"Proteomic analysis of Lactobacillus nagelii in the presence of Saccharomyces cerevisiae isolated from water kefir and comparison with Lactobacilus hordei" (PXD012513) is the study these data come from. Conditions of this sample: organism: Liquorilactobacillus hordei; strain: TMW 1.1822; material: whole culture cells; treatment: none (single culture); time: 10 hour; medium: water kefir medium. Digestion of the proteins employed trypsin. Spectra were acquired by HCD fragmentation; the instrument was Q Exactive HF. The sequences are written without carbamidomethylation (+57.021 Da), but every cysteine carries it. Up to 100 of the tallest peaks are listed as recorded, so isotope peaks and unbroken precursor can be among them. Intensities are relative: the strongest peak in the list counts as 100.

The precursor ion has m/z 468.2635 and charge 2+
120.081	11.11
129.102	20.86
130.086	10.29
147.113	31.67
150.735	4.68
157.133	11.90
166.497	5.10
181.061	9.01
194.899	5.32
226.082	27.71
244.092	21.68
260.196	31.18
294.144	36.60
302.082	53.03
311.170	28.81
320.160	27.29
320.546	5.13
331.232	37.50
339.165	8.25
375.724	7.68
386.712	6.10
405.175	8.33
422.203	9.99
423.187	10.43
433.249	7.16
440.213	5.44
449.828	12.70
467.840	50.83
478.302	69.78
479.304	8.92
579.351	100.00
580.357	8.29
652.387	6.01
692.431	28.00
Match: ENITFALK (0.99)
PTMs: none
Chemical formula: C43H70N10O13
Calculated mass: 934.5124 Da
Explained intensity: 62%
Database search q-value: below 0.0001
Protein: Phosphate ABC transporter ATP-binding protein (BSQ49_08565, A0A3Q8CCQ7)
Position in protein: 121-128
Taxon: Liquorilactobacillus hordei
Neutral mass: 934.512 Da
Peaks accounted for: {"147.113": "y(1)+", "260.196": "y(2)+", "331.232": "y(3)+", "478.302": "y(4)+", "579.351": "y(5)+", "692.431": "y(6)+", "244.092": "b(2)+", "129.102": "y(1)-H2O+", "130.086": "y(1)-NH3+", "226.082": "b(2)-H2O+", "339.165": "b(3)-H2O+", "440.213": "b(4)-H2O+", "320.160": "int. TFA", "120.081": "immonium F", "479.304": "y(4)+ M+1", "580.357": "y(5)+ M+1"}